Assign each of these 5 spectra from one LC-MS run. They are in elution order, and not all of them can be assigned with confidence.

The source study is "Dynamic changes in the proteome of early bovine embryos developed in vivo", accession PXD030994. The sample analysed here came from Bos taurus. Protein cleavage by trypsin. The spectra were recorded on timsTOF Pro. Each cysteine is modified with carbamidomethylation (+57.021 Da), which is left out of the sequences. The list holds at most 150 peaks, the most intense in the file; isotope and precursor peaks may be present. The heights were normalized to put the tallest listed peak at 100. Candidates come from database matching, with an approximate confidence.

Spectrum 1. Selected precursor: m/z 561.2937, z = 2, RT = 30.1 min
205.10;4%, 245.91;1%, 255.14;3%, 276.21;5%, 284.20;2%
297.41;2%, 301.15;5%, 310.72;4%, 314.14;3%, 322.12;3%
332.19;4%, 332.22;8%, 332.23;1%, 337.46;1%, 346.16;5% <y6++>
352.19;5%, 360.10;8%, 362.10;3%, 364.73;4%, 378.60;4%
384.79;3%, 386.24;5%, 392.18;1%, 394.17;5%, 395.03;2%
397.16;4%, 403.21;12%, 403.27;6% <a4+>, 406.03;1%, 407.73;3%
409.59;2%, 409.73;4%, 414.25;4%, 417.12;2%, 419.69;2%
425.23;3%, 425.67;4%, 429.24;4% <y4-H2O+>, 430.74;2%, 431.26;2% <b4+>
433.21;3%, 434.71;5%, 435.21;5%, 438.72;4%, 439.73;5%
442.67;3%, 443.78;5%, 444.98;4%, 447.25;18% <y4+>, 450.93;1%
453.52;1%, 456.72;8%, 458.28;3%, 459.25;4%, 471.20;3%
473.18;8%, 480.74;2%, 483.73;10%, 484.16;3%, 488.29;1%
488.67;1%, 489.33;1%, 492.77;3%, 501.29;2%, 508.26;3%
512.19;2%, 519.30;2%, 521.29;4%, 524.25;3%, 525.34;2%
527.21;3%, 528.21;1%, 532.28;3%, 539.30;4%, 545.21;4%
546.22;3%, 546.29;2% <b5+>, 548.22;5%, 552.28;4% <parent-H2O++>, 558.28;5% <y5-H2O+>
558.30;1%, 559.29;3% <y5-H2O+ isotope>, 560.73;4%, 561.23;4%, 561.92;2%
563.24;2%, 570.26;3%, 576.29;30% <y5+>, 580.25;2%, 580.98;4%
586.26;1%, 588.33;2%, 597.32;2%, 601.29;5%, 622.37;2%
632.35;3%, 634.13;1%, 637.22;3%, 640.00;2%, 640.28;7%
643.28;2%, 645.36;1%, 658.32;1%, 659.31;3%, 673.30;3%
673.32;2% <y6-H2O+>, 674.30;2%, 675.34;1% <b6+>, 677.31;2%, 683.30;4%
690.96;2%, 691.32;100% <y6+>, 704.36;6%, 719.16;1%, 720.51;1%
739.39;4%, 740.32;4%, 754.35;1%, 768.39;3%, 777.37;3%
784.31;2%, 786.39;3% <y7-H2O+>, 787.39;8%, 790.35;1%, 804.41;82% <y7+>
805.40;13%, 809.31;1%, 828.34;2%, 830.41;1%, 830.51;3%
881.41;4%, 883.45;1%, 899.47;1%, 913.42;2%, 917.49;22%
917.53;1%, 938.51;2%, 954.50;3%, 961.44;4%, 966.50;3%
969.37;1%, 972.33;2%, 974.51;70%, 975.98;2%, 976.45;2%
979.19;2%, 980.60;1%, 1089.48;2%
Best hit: GLFLDENSVK
Match confidence: tentative, 60%
Other contenders: GFLLDENSVK [doubtful, 30%]
The peaks leave doubt about the order of one residue pair.
Measured neutral mass: 1120.573 Da

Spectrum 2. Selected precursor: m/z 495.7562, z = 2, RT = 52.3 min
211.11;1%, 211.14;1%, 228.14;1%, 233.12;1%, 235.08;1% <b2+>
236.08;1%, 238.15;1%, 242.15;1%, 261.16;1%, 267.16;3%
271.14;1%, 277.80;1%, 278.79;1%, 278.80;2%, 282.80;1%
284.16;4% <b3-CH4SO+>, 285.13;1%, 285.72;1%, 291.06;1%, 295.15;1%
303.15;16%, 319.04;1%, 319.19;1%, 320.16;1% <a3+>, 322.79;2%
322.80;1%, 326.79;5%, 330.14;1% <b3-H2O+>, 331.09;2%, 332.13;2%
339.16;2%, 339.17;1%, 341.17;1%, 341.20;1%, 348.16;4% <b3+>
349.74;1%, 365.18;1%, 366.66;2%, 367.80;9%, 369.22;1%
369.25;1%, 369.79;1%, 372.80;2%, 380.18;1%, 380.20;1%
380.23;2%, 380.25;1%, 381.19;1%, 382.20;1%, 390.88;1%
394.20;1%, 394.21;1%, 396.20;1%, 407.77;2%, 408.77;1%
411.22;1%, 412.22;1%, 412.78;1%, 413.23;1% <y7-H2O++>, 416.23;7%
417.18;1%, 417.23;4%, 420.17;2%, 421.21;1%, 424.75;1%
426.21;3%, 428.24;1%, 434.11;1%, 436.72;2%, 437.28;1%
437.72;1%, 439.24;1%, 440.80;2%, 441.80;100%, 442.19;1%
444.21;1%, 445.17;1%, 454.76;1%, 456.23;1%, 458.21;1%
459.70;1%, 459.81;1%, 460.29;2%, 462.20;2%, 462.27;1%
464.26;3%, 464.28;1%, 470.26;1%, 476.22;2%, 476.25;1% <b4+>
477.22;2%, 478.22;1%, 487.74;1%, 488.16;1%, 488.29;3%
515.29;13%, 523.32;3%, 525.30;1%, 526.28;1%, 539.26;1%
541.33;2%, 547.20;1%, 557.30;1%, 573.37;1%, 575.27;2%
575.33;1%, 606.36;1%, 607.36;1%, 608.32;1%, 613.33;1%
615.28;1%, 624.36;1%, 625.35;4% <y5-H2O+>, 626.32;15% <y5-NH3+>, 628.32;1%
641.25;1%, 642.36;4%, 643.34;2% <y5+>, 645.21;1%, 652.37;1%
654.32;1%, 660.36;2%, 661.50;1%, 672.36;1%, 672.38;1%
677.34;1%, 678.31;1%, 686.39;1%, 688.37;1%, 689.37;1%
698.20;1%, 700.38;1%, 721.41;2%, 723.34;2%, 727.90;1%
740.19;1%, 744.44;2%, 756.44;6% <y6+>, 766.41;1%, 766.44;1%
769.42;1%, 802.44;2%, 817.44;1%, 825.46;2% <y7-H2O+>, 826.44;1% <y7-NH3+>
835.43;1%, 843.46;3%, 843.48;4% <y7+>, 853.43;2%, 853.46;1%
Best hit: M[Oxidation]SLKNEPR
Match confidence: fairly confident, 90%
Other contenders: none found
Protein: Phospholipase (PLD1, A0A3Q1LL74); Measured neutral mass: 989.498 Da

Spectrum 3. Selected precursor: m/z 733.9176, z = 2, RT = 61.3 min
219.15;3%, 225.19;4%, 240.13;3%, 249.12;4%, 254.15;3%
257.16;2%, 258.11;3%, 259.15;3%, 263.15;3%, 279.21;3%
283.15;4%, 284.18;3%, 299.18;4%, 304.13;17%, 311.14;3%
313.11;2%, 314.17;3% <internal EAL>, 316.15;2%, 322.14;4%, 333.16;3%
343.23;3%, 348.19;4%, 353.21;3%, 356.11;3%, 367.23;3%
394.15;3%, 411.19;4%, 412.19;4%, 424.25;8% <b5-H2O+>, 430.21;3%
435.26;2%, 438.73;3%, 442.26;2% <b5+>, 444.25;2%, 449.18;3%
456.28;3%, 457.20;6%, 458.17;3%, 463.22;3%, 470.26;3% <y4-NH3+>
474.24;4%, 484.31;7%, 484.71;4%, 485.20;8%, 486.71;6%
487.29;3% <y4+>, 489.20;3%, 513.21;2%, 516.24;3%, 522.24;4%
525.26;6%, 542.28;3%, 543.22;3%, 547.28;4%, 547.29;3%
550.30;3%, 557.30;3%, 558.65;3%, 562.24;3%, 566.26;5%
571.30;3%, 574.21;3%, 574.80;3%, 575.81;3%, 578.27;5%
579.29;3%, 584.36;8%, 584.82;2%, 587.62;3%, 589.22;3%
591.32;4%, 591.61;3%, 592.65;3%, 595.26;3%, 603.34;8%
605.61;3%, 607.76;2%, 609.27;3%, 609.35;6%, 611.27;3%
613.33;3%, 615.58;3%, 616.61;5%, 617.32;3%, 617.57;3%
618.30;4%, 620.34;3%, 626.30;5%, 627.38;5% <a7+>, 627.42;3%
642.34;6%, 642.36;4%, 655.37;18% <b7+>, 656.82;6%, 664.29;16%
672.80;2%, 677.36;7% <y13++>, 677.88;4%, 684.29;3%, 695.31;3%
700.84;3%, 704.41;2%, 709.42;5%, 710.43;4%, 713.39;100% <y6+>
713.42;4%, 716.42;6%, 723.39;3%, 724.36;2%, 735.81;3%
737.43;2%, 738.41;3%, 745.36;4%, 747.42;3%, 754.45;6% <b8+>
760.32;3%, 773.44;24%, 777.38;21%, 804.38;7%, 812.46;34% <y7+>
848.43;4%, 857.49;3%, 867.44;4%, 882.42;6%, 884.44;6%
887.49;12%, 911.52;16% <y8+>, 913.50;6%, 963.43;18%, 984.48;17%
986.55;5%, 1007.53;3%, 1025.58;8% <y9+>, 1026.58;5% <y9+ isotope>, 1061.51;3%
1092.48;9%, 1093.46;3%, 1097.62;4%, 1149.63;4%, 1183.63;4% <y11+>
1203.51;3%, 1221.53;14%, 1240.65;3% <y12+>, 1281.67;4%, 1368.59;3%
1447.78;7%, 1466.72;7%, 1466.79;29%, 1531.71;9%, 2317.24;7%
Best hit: LLGSANVVPEALQR
Match confidence: fairly confident, 90%
Other contenders: none found
Protein: [F-actin]-monooxygenase MICAL1 (MICAL1, F1MH07); Measured neutral mass: 1465.821 Da

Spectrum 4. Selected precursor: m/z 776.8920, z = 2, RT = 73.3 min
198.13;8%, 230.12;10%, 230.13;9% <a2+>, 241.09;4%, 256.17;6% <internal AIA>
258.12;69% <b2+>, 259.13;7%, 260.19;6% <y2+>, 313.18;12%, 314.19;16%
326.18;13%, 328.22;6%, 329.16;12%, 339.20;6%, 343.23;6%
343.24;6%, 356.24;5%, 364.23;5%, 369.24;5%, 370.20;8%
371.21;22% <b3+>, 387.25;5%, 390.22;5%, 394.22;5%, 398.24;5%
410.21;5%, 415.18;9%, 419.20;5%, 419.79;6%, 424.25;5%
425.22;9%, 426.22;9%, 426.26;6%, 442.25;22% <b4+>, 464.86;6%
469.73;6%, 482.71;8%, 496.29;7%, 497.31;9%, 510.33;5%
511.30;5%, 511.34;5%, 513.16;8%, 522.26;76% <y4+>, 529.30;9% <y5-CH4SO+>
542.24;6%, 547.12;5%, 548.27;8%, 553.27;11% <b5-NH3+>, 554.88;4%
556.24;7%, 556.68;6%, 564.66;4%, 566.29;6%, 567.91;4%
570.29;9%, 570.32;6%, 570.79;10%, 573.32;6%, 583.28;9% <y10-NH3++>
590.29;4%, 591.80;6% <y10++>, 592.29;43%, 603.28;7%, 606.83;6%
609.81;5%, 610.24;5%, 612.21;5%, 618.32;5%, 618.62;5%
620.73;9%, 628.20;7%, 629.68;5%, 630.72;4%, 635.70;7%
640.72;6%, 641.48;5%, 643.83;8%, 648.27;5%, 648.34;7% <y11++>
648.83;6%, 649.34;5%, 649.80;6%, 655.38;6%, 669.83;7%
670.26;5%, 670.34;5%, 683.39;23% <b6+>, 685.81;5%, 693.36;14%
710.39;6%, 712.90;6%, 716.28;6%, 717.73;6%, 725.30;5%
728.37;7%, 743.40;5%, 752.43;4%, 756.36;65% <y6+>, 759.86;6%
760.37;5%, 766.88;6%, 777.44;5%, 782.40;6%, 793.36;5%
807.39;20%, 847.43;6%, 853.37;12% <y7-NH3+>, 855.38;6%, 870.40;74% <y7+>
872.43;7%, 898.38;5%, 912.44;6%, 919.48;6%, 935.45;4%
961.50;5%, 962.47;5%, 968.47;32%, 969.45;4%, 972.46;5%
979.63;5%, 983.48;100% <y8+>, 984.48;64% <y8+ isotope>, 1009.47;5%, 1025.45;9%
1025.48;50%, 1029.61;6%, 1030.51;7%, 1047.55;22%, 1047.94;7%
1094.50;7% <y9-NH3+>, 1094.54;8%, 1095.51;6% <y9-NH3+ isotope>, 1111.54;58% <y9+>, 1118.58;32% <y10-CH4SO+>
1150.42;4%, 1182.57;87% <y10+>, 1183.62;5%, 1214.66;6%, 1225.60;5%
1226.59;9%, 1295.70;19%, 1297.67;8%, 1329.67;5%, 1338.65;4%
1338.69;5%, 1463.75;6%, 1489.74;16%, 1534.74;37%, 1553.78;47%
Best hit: WAIAQLNYADM[Oxidation]LK
Match confidence: confident, 99%
Other contenders: none found
Protein: Cytoplasmic dynein 1 heavy chain 1 (DYNC1H1, E1BDX8); Measured neutral mass: 1551.769 Da

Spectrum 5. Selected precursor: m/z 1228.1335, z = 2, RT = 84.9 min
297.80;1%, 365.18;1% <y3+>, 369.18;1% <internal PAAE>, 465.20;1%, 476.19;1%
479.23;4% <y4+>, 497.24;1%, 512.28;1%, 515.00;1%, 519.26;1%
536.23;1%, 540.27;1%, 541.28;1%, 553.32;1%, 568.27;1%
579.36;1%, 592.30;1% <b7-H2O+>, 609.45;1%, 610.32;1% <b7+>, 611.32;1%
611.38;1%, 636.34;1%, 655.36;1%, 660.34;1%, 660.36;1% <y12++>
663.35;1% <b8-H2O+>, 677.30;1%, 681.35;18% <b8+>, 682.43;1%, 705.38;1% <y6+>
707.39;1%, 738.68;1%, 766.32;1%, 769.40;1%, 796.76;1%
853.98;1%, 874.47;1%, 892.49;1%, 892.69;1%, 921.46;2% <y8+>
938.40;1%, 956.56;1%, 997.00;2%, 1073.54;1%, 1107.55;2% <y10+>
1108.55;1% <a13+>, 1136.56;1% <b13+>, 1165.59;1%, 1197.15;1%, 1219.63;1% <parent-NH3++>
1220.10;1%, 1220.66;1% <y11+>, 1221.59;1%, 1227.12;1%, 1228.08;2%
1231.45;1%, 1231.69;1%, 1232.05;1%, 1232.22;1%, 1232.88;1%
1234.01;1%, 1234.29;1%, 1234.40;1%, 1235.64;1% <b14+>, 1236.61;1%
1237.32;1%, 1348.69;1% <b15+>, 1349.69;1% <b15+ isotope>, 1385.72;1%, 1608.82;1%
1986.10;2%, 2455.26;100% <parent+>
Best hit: LGPAAEAAPAGETVISVSELINAM[Oxidation]K
Match confidence: tentative, 60%
Other contenders: other [tentative, 40%]
Measured neutral mass: 2454.252 Da